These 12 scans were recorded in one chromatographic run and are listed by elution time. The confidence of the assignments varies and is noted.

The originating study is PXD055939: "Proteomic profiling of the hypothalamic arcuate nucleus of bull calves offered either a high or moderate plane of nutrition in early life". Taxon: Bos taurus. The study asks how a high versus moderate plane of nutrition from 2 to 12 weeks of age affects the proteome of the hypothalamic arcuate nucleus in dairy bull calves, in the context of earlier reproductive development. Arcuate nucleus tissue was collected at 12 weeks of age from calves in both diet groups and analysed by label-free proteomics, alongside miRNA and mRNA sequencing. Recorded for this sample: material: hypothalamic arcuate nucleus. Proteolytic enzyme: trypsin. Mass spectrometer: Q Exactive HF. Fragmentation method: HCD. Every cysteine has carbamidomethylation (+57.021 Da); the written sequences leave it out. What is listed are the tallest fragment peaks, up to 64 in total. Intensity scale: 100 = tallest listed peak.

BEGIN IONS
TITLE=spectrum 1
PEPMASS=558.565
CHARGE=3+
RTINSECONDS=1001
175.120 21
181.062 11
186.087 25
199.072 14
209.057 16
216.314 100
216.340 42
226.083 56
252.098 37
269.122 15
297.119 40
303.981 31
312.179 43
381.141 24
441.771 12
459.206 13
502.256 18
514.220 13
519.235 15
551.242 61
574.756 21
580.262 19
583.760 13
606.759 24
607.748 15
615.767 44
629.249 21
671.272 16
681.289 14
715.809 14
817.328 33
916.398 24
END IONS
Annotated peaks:
m/z 175.120: y1 +R
m/z 312.179: y2 +H
m/z 817.328: y6
m/z 916.398: y7 +V
m/z 551.242: y9^2 +GQ
m/z 615.767: y10^2 +E
m/z 715.809: y12^2 +AE
m/z 514.220: y8-NH3^2
m/z 606.759: y10-H2O^2
m/z 226.083: b2-H2O
m/z 297.119: b3-H2O
m/z 186.087: int NA
Rank 1: ENAEEGQVNM[+15.9949]EN[+0.9840]HR
Assignment confidence: likely
Lower-ranked matches: ENAEEGQVN[+0.9840]M[+15.9949]ENHR, long shot
From protein: CD99 molecule (CD99, A0A3Q1NN33)

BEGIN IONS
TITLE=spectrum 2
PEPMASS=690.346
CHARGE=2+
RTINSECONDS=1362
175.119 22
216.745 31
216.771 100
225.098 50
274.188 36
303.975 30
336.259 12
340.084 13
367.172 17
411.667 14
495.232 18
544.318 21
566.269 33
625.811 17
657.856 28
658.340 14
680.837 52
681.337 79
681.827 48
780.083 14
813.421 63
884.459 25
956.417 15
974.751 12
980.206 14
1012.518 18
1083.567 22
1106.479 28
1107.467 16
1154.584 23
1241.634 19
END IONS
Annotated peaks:
m/z 175.119: y1 +R
m/z 544.318: y5
m/z 813.421: y8 +PGD
m/z 884.459: y9 +A
m/z 1012.518: y10 +Q
m/z 1154.584: y12 +AA
m/z 1241.634: y13 +S
m/z 225.098: b2 +HS
m/z 367.172: b4 +AA
m/z 495.232: b5 +Q
m/z 566.269: b6 +A
m/z 680.837: p-H2O^2
m/z 681.337: p-NH3^2
Rank 1: HSAAQAPGDLQGAR with an M+1 precursor
Assignment confidence: near certain
Modifications: none; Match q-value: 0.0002; From protein: Secretogranin-1 (CHGB, P23389)

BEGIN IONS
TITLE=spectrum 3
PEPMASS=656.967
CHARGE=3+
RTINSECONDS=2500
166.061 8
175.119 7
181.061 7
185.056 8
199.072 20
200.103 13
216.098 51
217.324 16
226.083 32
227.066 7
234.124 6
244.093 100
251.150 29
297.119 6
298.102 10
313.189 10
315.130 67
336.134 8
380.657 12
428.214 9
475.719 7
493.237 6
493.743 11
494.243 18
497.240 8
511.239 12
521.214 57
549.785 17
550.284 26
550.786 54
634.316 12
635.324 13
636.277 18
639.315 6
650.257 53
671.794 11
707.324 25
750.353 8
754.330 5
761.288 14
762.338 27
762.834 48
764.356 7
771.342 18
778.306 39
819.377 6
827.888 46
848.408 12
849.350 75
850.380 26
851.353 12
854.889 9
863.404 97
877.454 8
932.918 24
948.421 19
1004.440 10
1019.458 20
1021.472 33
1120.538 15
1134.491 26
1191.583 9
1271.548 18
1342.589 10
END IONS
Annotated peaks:
m/z 175.119: y1 +R
m/z 521.214: y4 +GQ[+0.9840]C
m/z 650.257: y5 +E
m/z 849.350: y7 +AQ
m/z 948.421: y8 +V
m/z 1019.458: y9 +A
m/z 1134.491: y10 +D
m/z 1271.548: y11 +H
m/z 636.277: y11^2
m/z 1342.589: y12 +A
m/z 671.794: y12^2
m/z 771.342: y14^2 +QA
m/z 827.888: y15^2 +I
m/z 863.404: y16^2 +A
m/z 244.093: b2 +NE
m/z 315.130: b3 +A
m/z 428.214: b4 +I
m/z 475.719: b9^2
m/z 1021.472: b10 +A
m/z 511.239: b10^2
m/z 1120.538: b11 +V
m/z 1191.583: b12 +A
m/z 761.288: y6-NH3
m/z 380.657: y6-H2O^2
m/z 762.338: y14-H2O^2
m/z 762.834: y14-NH3^2
m/z 819.377: y15-NH3^2
m/z 854.889: y16-NH3^2
m/z 226.083: b2-H2O
m/z 227.066: b2-NH3
m/z 297.119: b3-H2O
m/z 298.102: b3-NH3
m/z 1004.440: b10-NH3
m/z 216.098: a2
m/z 200.103: int QA
m/z 313.189: int AIQ
Rank 1: NEAIQAAHDAVAQEGQ[+0.9840]CR
Assignment confidence: very likely
Modifications: deamidation on Q16

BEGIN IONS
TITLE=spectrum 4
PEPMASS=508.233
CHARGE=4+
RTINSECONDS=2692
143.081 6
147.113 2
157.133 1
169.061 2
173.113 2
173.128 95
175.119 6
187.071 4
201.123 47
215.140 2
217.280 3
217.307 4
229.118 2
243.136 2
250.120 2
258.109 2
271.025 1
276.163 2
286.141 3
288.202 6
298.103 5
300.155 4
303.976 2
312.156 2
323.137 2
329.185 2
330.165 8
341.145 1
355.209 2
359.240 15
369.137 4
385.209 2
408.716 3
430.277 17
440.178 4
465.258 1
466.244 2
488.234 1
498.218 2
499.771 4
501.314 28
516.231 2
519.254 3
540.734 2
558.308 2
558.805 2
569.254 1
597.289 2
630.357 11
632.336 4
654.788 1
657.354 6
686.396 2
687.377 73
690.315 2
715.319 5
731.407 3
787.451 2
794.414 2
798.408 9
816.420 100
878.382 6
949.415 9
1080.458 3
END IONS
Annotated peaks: nothing assigned
Rank 1: no confident match

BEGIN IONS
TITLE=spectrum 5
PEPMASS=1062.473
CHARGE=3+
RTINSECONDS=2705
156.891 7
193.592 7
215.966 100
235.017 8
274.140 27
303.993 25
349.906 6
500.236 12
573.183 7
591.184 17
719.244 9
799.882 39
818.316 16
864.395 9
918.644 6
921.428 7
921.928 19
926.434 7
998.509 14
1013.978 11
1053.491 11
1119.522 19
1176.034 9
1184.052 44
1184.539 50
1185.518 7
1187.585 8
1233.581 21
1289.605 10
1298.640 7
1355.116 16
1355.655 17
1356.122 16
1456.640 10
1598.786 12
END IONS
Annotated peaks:
m/z 274.140: y3 +PGT
m/z 500.236: y5 +PE
m/z 1598.786: y15
m/z 799.882: y15^2
m/z 864.395: y16^2 +E
m/z 921.428: y17^2 +N
m/z 1119.522: y21^2
m/z 1184.052: y22^2 +E
m/z 1233.581: y23^2 +V
m/z 1355.116: y25^2 +DQ
m/z 591.184: b6
m/z 719.244: b7 +Q
m/z 818.316: b8 +V
m/z 1053.491: y20-NH3^2
m/z 573.183: b6-H2O
m/z 921.928: y17^2 M+1
Rank 1: DGSSEDQVEDPALNEPGEEPQRPAHPEPGT with an M+1 precursor
Assignment confidence: very likely
Modifications: none; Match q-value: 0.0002; From protein: Protein phosphatase 1 regulatory subunit 1B (PPP1R1B, P07516)

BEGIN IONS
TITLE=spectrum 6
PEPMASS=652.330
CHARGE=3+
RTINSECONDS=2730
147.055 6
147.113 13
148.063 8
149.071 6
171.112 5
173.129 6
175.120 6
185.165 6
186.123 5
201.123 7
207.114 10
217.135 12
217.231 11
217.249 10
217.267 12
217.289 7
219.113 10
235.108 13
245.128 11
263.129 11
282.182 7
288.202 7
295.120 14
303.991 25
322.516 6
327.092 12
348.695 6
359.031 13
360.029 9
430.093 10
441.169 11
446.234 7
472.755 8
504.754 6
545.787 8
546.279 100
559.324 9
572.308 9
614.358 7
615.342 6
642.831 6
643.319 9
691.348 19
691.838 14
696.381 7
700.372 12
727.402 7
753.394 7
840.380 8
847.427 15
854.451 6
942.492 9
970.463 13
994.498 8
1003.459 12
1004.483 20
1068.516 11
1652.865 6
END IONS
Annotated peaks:
m/z 175.120: y1 +R
m/z 446.234: y4 +SSP
m/z 559.324: y5 +L
m/z 696.381: y6 +H
m/z 348.695: y6^2
m/z 691.348: y13^2
m/z 186.123: b2 +KG
m/z 572.308: b6
m/z 970.463: b10
Rank 1: KGESGIPGEDSSLHLSSPR with an M+2 precursor
Assignment confidence: very likely
Modifications: none; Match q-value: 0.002

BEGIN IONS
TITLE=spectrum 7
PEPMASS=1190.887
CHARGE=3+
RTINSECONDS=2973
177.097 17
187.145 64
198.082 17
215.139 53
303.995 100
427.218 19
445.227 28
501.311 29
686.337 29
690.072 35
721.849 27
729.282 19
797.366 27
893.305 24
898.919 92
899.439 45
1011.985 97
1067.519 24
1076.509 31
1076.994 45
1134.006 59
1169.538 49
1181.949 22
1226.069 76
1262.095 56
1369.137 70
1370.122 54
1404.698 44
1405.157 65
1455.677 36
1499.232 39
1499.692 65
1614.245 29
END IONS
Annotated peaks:
m/z 501.311: y4
m/z 686.337: y12^2
m/z 721.849: y13^2 +A
m/z 898.919: y17^2
m/z 1011.985: y19^2 +PE
m/z 1076.509: y20^2 +E
m/z 1134.006: y21^2 +D
m/z 1169.538: y22^2 +A
m/z 1226.069: y23^2 +L
m/z 1369.137: y26^2 +SQA
m/z 215.139: b2 +TL
m/z 445.227: b4 +ET
m/z 427.218: b4-H2O
m/z 187.145: a2
Rank 1: TLETESTASQALADEPEPEGAAGQAQENQDTRPK with an M+1 precursor
Assignment confidence: likely
Lower-ranked matches: TLETESTASQ[+0.9840]ALADEPEPEGAAGQAQENQDTRPK, long shot

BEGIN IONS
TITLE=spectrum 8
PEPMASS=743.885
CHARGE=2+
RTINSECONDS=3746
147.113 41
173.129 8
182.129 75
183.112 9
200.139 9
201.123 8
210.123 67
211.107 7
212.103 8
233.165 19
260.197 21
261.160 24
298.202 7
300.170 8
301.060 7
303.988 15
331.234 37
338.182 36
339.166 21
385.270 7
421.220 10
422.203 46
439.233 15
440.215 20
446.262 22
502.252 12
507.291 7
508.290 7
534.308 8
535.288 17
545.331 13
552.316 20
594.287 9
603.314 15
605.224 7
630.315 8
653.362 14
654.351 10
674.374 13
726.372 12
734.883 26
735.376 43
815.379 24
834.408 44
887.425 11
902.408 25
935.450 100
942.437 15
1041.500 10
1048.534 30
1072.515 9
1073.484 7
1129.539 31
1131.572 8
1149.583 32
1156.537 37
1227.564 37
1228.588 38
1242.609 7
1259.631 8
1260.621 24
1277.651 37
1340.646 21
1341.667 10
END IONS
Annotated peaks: nothing assigned
Rank 1: not identified

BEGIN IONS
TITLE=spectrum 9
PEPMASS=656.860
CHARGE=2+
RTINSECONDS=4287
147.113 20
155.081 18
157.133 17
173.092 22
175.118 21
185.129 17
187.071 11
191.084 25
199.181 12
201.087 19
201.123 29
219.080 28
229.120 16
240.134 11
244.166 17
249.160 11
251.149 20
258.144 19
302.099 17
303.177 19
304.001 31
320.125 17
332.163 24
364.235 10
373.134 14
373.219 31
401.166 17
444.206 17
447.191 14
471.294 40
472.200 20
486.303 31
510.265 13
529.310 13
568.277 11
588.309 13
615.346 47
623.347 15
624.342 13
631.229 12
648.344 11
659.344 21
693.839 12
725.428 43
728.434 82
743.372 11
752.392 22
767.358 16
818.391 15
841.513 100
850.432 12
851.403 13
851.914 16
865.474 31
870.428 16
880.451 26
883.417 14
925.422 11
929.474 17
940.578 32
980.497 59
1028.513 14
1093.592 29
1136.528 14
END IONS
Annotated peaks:
m/z 175.118: y1 +R
m/z 373.219: y3 +PT
m/z 486.303: y4 +I
m/z 615.346: y5 +E
m/z 728.434: y6 +I
m/z 841.513: y7 +I
m/z 940.578: y8 +V
m/z 187.071: b2 +AN[+0.9840]
m/z 373.134: b4 +GE
m/z 472.200: b5 +V
m/z 444.206: a5
m/z 648.344: p-NH3^2
m/z 302.099: int N[+0.9840]GE
m/z 401.166: int N[+0.9840]GEV
Rank 1: AN[+0.9840]GEVIIEIPTR
Assignment confidence: near certain
Modifications: deamidation on N2; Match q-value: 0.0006; From protein: Neuroendocrine convertase 1 (PCSK1, Q9GLR1)

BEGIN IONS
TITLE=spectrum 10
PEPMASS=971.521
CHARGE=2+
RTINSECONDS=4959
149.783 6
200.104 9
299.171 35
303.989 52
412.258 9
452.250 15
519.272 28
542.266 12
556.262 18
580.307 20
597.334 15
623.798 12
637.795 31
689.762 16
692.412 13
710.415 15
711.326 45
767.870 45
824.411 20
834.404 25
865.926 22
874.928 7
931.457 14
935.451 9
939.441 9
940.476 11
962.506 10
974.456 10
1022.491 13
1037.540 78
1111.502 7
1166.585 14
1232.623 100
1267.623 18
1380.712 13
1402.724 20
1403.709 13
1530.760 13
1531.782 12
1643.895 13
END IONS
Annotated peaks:
m/z 834.404: y7
m/z 935.451: y8 +T
m/z 1022.491: y9 +S
m/z 1232.623: y11 +PI
m/z 1402.724: y13 +GL
m/z 1530.760: y15 +GA
m/z 1643.895: y16 +L
m/z 200.104: b2 +QA
m/z 299.171: b3 +V
m/z 412.258: b4 +L
m/z 597.334: b7 +GAG
m/z 710.415: b8 +L
m/z 452.250: b5-NH3
m/z 580.307: b7-NH3
m/z 692.412: b8-H2O
m/z 962.506: p-H2O^2
Rank 1: QAVLGAGLPISTPCTTIN[+0.9840]K
Assignment confidence: very likely
Modifications: deamidation on N18; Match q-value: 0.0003; From protein: Acetyl-CoA acetyltransferase, mitochondrial (ACAT1, Q29RZ0)

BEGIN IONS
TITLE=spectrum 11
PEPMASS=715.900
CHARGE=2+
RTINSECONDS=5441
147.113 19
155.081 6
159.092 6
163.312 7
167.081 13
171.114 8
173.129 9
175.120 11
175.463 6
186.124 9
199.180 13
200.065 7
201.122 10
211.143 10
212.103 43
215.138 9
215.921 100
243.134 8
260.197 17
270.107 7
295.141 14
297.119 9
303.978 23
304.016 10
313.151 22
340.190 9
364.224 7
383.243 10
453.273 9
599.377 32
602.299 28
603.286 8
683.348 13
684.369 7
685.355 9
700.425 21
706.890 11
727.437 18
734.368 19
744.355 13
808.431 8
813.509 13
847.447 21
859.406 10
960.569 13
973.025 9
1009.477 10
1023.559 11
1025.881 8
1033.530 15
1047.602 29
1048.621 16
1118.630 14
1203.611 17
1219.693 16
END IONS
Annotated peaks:
m/z 147.113: y1 +K
m/z 260.197: y2 +I
m/z 599.377: y5 +PLE
m/z 700.425: y6 +T
m/z 813.509: y7 +L
m/z 960.569: y8 +F
m/z 1047.602: y9 +S
m/z 1219.693: y11 +TA
m/z 212.103: b2 +PN
m/z 313.151: b3 +T
m/z 295.141: b3-H2O
m/z 706.890: p-H2O^2
m/z 453.273: int PLEI
Rank 1: PNTASFLTPLEIK
Assignment confidence: near certain
Modifications: none; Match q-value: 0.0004; From protein: CD2 associated protein (CD2AP, A0A3Q1ME19)

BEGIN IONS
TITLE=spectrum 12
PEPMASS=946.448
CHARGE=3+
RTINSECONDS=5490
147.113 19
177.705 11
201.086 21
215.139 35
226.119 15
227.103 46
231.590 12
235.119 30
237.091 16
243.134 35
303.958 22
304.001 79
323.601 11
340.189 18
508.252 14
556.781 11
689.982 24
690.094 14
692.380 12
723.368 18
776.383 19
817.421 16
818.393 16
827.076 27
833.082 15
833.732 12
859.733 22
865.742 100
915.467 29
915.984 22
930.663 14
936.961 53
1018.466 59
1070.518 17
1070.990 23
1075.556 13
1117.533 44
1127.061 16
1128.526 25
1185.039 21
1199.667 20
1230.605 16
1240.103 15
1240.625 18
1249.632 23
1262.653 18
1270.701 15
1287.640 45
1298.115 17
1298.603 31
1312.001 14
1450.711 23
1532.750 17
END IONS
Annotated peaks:
m/z 147.113: y1 +K
m/z 723.368: y13^2
m/z 1532.750: y14 +S
m/z 817.421: y15^2 +T
m/z 915.467: y17^2 +PV
m/z 1070.990: y20^2 +GSS[+79.9663]
m/z 1128.526: y21^2 +D
m/z 1185.039: y22^2 +L
m/z 1298.115: y24^2 +PE
m/z 865.742: y24^3
m/z 243.134: b2 +IE
m/z 340.189: b3 +P
m/z 215.139: a2
Rank 1: IEPELDGSS[+79.9663]PVTSHDSSTNGLINFIK
Assignment confidence: toss-up
Lower-ranked matches: IEPELDGS[+79.9663]SPVTSHDSSTNGLINFIK, long shot